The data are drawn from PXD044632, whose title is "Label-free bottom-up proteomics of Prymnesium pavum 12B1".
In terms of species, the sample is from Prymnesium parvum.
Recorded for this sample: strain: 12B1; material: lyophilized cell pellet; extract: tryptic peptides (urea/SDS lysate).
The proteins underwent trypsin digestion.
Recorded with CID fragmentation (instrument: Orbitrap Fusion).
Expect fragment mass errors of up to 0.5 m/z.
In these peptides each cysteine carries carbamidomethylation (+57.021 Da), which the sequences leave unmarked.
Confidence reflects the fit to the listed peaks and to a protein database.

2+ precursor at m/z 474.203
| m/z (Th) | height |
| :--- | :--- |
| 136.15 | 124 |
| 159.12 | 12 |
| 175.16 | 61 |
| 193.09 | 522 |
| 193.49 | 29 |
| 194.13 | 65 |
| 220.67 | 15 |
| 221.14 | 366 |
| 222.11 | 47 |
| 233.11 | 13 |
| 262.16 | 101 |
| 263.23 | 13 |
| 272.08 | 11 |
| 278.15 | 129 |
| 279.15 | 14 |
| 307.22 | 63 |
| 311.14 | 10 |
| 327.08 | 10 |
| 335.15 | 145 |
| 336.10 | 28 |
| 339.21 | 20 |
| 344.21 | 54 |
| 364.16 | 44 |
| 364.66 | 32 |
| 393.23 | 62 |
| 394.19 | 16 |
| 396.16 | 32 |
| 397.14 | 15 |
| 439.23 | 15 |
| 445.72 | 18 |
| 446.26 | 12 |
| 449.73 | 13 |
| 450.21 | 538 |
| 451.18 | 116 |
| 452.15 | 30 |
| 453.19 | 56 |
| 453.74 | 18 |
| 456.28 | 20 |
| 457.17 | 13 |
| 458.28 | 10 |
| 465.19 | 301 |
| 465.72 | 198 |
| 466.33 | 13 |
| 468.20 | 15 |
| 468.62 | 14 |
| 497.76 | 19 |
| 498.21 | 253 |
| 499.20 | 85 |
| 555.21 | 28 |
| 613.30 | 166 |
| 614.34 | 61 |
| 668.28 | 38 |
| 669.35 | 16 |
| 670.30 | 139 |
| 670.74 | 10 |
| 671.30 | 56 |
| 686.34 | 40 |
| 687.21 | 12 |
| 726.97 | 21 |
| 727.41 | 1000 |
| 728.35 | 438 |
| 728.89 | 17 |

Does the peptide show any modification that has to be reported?
None.

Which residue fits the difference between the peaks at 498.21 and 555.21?
Spacing 57.00 -> glycine (G), residue mass 57.02.

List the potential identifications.
GYGGYGMSR
Confidence: 0.99

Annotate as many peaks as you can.
y1 = 175.16; y2 = 262.16; y3 = 393.23; y4 = 450.21; y5 = 613.30; y6 = 670.30; y7 = 727.41; y7^2 = 364.16; b2 = 221.14; b3 = 278.15; b4 = 335.15; b5 = 498.21; b6 = 555.21; b7 = 686.34; b7-H2O = 668.28; a2 = 193.09; prec-H2O^2 = 465.19; imm Y = 136.15; y3 13C = 394.19; y4 13C = 451.18; b5 13C = 499.20; y5 13C = 614.34; b7-H2O 13C = 669.35; b7 13C = 687.21; y7 13C = 728.35

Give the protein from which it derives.
Uncharacterized protein (AB1Y20_014688, A0AB34IBK7), residues 270 to 278.